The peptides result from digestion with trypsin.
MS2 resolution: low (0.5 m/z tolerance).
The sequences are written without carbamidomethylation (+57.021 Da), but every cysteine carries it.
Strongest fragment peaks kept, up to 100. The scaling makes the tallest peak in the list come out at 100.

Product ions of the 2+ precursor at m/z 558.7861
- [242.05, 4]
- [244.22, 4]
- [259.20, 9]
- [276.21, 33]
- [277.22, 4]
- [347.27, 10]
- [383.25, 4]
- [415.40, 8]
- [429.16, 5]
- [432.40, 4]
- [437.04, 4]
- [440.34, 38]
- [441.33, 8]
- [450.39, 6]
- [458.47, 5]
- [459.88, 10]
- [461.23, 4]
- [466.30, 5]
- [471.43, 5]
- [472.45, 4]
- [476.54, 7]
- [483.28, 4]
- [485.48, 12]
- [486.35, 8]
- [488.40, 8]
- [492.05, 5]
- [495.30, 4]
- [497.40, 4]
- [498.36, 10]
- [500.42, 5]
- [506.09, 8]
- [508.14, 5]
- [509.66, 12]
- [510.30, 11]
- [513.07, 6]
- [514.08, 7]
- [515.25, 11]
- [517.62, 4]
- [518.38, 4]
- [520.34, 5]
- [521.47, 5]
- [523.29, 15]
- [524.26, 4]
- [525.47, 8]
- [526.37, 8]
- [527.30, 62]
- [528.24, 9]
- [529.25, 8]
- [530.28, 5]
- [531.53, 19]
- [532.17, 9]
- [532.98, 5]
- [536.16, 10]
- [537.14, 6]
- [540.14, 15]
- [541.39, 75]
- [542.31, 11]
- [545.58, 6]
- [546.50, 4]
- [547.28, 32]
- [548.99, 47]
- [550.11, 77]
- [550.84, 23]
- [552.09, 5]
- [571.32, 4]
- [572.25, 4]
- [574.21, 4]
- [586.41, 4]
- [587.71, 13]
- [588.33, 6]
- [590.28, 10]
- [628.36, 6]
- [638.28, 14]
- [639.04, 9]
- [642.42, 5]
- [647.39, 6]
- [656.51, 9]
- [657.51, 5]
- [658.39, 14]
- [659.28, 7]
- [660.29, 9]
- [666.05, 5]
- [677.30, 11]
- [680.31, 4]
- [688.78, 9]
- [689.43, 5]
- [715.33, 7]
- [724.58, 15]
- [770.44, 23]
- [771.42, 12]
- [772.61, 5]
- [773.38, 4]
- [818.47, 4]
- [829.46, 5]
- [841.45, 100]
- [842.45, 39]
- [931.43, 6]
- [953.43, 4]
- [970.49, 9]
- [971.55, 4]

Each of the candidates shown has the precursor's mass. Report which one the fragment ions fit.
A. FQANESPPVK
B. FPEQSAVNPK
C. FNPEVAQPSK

Option A: FQANESPPVK. Count of matched b and y ions: 12 for A, 6 for B and 6 for C.

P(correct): 0.99
Labelled peaks: y8+ at 841.45 | prec-H2O++ at 550.11 | y5+ at 527.30 | y8+ isotope at 842.45 | y4+ at 440.34 | b2+ at 276.21 | y7+ at 770.44 | y7+ isotope at 771.42 | y9++ at 485.48 | y5-NH3+ at 510.30 | b6+ at 677.30 | b5+ at 590.28 | b3+ at 347.27 | b6-NH3+ at 660.29 | y5+ isotope at 528.24 | y6+ at 656.51 | b2-NH3+ at 259.20 | b9+ at 970.49 | y4+ isotope at 441.33 | y6+ isotope at 657.51 | b9-NH3+ at 953.43 | b9+ isotope at 971.55 | b4+ at 461.23